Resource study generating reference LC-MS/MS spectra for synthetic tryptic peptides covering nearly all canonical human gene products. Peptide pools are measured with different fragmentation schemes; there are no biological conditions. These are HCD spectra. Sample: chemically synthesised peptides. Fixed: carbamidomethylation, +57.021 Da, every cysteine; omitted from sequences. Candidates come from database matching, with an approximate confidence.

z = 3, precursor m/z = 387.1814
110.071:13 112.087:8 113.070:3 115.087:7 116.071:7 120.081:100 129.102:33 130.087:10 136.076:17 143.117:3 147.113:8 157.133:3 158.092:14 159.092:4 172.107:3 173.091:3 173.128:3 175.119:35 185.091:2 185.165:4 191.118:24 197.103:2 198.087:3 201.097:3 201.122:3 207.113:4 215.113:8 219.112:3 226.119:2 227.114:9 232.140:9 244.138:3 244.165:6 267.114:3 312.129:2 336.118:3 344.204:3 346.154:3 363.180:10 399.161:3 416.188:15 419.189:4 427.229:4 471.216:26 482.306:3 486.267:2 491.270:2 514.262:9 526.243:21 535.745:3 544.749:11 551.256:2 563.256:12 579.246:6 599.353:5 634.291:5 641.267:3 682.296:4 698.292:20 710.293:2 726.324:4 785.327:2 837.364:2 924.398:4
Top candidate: AFSRGDYMGR (confidence 0.99)
Modified residues: none
Precursor mass error: -1.4 ppm
Measured neutral mass: 1158.522 Da
Stretches of unproven order: S3-R4
Annotation: 112.087 = imm R-NH3, 120.081 = imm F, 136.076 = imm Y, 158.092 = y1-NH3, 175.119 = y1, 191.118 = a2, 215.113 = y2-NH3, 219.112 = b2, 232.140 = y2, 244.138 = int(SR), 336.118 = int(GDY), 346.154 = y3-NH3, 363.180 = y3, 416.188 = int(SRGD), 419.189 = y7-NH3++, 471.216 = y8++, 526.243 = y4, 535.745 = y9-H2O++, 544.749 = y9++, 634.291 = b6, 641.267 = y5, 698.292 = y6, 837.364 = y7-NH3, 924.398 = y8-NH3